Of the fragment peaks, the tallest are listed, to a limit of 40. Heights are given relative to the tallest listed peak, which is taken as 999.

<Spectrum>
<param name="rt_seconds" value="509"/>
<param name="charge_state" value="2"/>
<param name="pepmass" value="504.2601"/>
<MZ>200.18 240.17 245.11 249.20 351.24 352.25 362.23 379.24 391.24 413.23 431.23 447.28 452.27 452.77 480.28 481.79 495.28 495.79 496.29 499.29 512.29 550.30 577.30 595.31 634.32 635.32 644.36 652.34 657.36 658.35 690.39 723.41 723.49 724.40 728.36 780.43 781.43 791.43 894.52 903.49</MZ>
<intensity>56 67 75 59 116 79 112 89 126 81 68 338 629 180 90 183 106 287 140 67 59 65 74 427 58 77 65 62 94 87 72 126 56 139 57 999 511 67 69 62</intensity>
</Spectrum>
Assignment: NLGKDEFGK
Certainty: very high
Mods: none
Elemental formula: C44H70N12O15
Error: -2.7 ppm
Matched intensity: 52%
From protein: Dipeptidyl aminopeptidase B (DAP2, P18962)
Organism: Saccharomyces cerevisiae
Precursor neutral mass: 1006.506 Da
Termini: one end was not made by the enzyme
Order not shown by the fragments: F7-G8
Explained peaks: 780.43 y7 | 781.43 y7 isotope | 595.31 y5 | 447.28 y8(2+) | 723.41 y6 | 351.24 y3 | 362.23 y6(2+) | 495.28 parent-H2O(2+) | 657.36 b6 | 480.28 y4 | 413.23 b4 | 577.30 y5-H2O | 431.23 b8(2+) | 200.18 a2

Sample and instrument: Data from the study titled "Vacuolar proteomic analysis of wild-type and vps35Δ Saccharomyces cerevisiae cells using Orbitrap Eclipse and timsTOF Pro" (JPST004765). The sample analysed here came from Saccharomyces cerevisiae. Conditions of this sample: strain: BY4741; material: isolated vacuoles; genotype: wild type; time: stationary phase. Proteolysis was carried out with trypsin. The fragment scans are low resolution (about ±0.5 m/z).